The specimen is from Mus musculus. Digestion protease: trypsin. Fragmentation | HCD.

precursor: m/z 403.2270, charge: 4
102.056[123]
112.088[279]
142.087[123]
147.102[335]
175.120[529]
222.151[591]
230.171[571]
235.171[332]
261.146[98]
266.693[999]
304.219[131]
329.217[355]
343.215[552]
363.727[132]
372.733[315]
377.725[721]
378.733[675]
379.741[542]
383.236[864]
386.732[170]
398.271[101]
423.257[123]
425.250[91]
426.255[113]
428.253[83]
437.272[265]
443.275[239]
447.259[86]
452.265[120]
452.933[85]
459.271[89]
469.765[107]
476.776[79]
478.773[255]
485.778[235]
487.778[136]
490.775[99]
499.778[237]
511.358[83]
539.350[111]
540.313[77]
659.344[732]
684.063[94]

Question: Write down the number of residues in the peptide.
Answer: The peptide is 9 residues long.

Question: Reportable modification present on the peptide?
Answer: Yes, a TMT 6/10/11-plex tag on the N-terminus, phosphorylation on S5 and a TMT 6/10/11-plex tag on K8.

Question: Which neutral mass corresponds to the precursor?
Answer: 1608.879 Da = 4 × (m/z − 1.00728).

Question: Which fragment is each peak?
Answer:
y1 +R	175.120
y2++ +K[+229.1629]	266.693
y4++ +PE	379.741
b2++ +[+229.1629]-GR	222.151
b4++ +IE	343.215
y6-H3PO4++	478.773
b3-NH3	539.350
b5-H3PO4++	377.725
b6-H3PO4++	426.255
b7-H3PO4++	490.775
prec-H3PO4++++	378.733
Imm-E	102.056
Imm-R-NH3	112.088
whole tag	230.171

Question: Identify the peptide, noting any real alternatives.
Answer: [+229.1629]-GRIES[+79.9663]PEK[+229.1629]R (secure)

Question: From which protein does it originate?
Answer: SLIT-ROBO Rho GTPase-activating protein 3 (Srgap3, Q812A2), residues 904 to 912.

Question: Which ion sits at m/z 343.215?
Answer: Ion: b4++. m/z: 343.215. Corresponds to the first 4 residues (GRIE), charge 2+.